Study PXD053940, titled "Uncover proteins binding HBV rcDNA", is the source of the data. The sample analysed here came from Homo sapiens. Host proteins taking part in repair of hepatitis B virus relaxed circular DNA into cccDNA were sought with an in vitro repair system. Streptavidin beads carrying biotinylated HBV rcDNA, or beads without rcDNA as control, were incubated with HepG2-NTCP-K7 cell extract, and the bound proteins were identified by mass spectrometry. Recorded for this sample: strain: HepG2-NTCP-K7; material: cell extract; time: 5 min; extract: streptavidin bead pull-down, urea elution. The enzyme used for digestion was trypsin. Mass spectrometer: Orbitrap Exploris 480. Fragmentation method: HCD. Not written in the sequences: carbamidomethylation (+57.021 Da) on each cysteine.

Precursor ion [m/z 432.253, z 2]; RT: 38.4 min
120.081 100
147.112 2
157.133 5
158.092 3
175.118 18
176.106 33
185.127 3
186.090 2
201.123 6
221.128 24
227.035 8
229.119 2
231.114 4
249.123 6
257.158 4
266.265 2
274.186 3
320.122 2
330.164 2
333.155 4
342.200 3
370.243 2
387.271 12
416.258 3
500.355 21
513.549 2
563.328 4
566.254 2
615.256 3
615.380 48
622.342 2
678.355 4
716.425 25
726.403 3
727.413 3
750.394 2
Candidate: FTDILVR
Certainty: 99%
Monoisotopic mass: 862.4913 Da
Intensity explained: 76%
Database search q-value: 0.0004
Protein: ATP-dependent RNA helicase DHX15 (DHX15, O43143)
Location: 146-152
Protein's organism: Homo sapiens
Precursor neutral mass: 862.491 Da
Residues the ladder does not order: none
Explained peaks: 120.081: F immonium | 158.092: y1-NH3 | 175.118: y1 | 201.123: int. DI-CO | 221.128: a2 | 229.119: int. DI | 231.114: b2-H2O | 249.123: b2 | 257.158: y2-NH3 | 274.186: y2 | 330.164: int. TDI | 342.200: int. DIL | 370.243: y3-NH3 | 387.271: y3 | 500.355: y4 | 615.380: y5 | 716.425: y6